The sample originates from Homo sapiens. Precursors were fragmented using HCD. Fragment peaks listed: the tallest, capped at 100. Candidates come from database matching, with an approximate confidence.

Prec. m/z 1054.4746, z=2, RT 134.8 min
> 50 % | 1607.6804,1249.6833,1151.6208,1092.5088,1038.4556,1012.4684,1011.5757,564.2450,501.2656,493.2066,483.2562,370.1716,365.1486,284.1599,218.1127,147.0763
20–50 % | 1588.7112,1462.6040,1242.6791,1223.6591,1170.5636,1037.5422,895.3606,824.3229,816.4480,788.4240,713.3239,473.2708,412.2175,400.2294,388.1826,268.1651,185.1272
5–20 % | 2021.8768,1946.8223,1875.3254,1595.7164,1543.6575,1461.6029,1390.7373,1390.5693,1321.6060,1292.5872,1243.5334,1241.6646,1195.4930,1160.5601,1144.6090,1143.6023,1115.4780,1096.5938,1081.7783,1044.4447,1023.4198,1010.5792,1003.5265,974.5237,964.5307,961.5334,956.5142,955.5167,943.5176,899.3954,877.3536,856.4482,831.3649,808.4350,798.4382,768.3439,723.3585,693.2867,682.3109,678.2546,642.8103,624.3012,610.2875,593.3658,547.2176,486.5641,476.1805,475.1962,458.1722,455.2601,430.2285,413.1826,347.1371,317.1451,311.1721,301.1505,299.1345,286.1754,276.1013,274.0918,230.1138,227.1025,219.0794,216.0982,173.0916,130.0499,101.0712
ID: ISQTAPEWTAQAMEAQM(ox)AQ
Probability: 99%
Modified residues: oxidation on M17
Precursor error: -0.2 ppm
Share of listed intensity explained: 40%
Organism: Homo sapiens
Order taken from the database: I1-T4, P6-A10
Peak assignments: {"y1+": 147.0763, "y2+": 218.1127, "y3+": 365.1486, "y4+": 493.2066, "y5+": 564.2450, "y6+": 693.2867, "y7+": 824.3229, "y8+": 895.3606, "y9+": 1023.4198, "y14+": 1607.6804, "b4+": 430.2285, "b5+": 501.2656, "y1-NH3+": 130.0499, "y3-CH4SO+": 301.1505, "y3-H2O+": 347.1371, "y4-H2O+": 475.1962, "y4-NH3+": 476.1805, "y5-NH3+": 547.2176, "y8-CH4SO+": 831.3649, "y8-H2O+": 877.3536, "b3-H2O+": 311.1721, "b4-H2O+": 412.2175, "b5-H2O+": 483.2562, "a5+": 473.2708, "int(SQT-H2O)": 299.1345, "int(SQT)": 317.1451, "int(SQTA)": 388.1826, "int(PEW)": 413.1826, "int(PEWTAQ)": 713.3239, "Q immonium": 101.0712}